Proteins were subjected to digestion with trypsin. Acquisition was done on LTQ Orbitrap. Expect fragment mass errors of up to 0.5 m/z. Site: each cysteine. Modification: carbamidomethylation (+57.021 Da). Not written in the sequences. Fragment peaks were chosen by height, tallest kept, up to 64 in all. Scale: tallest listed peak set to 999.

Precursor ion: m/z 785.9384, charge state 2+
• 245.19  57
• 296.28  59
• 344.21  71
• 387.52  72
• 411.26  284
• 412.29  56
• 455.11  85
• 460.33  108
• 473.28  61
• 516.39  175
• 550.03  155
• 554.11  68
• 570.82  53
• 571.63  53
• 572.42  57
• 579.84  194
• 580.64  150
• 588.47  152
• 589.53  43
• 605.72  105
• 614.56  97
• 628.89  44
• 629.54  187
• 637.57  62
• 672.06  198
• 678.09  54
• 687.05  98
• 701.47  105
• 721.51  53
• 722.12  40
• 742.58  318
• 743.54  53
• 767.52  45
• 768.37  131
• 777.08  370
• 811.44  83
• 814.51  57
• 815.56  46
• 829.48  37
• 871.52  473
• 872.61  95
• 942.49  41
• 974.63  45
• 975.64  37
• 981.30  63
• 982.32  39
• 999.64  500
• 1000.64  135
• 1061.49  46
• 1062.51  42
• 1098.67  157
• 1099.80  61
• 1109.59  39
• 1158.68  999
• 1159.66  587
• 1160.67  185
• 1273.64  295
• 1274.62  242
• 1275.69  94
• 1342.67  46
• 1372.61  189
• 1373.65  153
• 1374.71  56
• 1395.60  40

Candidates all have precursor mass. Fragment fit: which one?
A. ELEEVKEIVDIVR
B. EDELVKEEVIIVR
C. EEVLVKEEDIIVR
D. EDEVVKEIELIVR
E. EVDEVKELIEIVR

EVDEVKELIEIVR, option E.

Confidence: 99%
Annotation: y8 (999.64), y7 (871.52), p-H2O^2+ (777.08), y6 (742.58), y11^2+ (672.06), y5 (629.54), y4 (516.39), y9 (1098.67), y9^2+ (550.03), y8 M+1 (1000.64), y10^2+ (614.56), y7 M+1 (872.61), b4-H2O (455.11), b7-H2O (811.44), y3 (387.52), b3 (344.21), b5-H2O (554.11), y9 M+1 (1099.80), b4 (473.28), b5 (572.42), y6 M+1 (743.54), y12^2+ (721.51), y11 (1342.67), b8 (942.49), b7 (829.48)